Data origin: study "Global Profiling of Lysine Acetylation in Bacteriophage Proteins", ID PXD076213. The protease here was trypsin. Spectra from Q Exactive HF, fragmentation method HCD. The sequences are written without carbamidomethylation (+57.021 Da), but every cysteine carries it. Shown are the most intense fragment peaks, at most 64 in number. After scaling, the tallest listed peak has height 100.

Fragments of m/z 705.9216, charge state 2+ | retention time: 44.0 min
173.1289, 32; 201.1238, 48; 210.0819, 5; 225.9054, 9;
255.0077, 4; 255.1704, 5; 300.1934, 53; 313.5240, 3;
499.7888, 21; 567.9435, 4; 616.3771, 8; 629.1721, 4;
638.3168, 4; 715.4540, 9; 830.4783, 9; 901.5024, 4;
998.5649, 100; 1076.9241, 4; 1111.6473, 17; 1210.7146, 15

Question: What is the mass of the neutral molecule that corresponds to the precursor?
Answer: Neutral mass: 1409.829 Da; formula: (m/z − 1.00728) × 2.

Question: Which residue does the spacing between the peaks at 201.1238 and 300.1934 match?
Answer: The step is 99.0696; valine (V) has residue mass 99.0684 and matches it.

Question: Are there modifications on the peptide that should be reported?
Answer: Negative.

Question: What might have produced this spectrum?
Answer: TVVLPADVLNTIR
P(correct): 0.99

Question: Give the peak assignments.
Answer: 998.5649 y9; 300.1934 b3; 201.1238 b2; 173.1289 a2; 499.7888 y9++; 1111.6473 y10; 1210.7146 y11; 715.4540 y6; 830.4783 y7; 616.3771 y5; 901.5024 y8

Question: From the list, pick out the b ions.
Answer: b2 and b3.

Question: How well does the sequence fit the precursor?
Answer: The mass error is +3.1 ppm, as the calculated m/z is 705.9194.

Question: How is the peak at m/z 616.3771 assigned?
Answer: m/z 616.3771 represents y5, namely the last 5 residues (LNTIR), charge 1+.

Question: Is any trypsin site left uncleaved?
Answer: There are none.